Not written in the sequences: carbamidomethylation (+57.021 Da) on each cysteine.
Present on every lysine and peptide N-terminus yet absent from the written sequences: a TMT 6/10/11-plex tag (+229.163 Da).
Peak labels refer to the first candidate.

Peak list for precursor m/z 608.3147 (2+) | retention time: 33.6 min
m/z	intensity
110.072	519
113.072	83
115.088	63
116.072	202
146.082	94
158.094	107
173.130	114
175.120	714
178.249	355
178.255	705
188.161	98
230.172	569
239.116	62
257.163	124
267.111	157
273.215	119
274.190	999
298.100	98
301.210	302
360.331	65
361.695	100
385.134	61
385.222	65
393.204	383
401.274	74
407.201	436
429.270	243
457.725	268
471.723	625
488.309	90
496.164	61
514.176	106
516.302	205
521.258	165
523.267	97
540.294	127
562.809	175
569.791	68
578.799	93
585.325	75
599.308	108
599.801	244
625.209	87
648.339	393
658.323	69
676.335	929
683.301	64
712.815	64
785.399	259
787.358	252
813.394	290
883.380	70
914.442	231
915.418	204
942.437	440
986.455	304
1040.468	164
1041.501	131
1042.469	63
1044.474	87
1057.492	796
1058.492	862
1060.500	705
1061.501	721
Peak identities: 175.120 = y1, 274.190 = y2, 540.294 = y4, 787.358 = y6, 915.418 = y7, 301.210 = b1, 429.270 = b2, 516.302 = b3, 676.335 = b4, 813.394 = b5, 407.201 = b5++, 942.437 = b6, 471.723 = b6++, 1041.501 = b7, 521.258 = b7++, 158.094 = y1-NH3, 257.163 = y2-NH3, 385.222 = y3-H2O, 523.267 = y4-NH3, 683.301 = y5-NH3, 658.323 = b4-H2O, 273.215 = a1, 401.274 = a2, 488.309 = a3, 648.339 = a4, 785.399 = a5, 914.442 = a6, 599.308 = parent-H2O++, 599.801 = parent-NH3++, 239.116 = internal HE-CO, 267.111 = internal HE, 298.100 = internal CH, 385.134 = internal SCH, 514.176 = internal SCHE, 110.072 = imm. H, 230.172 = cleaved tag
Peptide: AQSCHEVR
Estimated probability: 0.99
Mods: only the fixed ones | Elemental formula: C46[13C]4H83N16[15N]O16S | From protein: Adenosylhomocysteinase (ahcY, B8G010) | Peptide ends: one end was not made by the enzyme | Stretches of unproven order: none

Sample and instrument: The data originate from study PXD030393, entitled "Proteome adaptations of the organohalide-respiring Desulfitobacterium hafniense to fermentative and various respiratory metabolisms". Sampled organism(s): Desulfitobacterium hafniense DCB-2. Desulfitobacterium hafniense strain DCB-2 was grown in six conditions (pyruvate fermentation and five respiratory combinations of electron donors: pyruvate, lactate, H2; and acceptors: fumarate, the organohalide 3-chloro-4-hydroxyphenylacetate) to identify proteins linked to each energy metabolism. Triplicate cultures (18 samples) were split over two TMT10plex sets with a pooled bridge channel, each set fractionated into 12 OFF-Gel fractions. Protease for the digest: trypsin. Fragmentation: HCD; instrument: Orbitrap Fusion Lumos.